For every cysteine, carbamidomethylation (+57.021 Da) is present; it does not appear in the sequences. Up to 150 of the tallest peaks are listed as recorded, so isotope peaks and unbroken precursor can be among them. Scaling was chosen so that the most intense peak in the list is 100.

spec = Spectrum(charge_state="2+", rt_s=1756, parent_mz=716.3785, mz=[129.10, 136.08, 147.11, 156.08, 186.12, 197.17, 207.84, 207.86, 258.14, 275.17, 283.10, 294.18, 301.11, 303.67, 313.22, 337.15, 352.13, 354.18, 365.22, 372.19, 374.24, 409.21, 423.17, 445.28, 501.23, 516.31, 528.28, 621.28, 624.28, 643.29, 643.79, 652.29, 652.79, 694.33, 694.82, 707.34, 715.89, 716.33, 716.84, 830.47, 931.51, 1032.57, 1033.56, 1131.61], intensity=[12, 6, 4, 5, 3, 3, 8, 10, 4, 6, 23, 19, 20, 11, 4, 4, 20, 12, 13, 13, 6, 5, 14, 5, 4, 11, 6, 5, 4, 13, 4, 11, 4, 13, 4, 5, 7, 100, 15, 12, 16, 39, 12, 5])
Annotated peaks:
| m/z | ion |
|---|---|
| 147.11 | y1 |
| 275.17 | y2 |
| 374.24 | y3 |
| 445.28 | y4 |
| 516.31 | y5 |
| 830.47 | y8 |
| 931.51 | y9 |
| 1032.57 | y10 |
| 301.11 | b3 |
| 501.23 | b5 |
| 129.10 | y1-H2O |
| 258.14 | y2-NH3 |
| 283.10 | b3-H2O |
| 372.19 | GNVT internal |
Proposed sequence: EGNVTTNSLAAVQK 0.99
Modifications: none | Theoretical neutral mass: 1430.7365 Da | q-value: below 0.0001

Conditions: The sample is from Burkholderia sp. H5.7(2011). Experimental condition: strain: SRS-46; genome: SAMN08567954; material: cells; treatment: untreated (no uranium); dose: 0 µM uranium; time: 1 day; medium: 4 M medium with 0.04% yeast extract. Proteolysis was carried out with trypsin. MS/MS acquired on Q Exactive.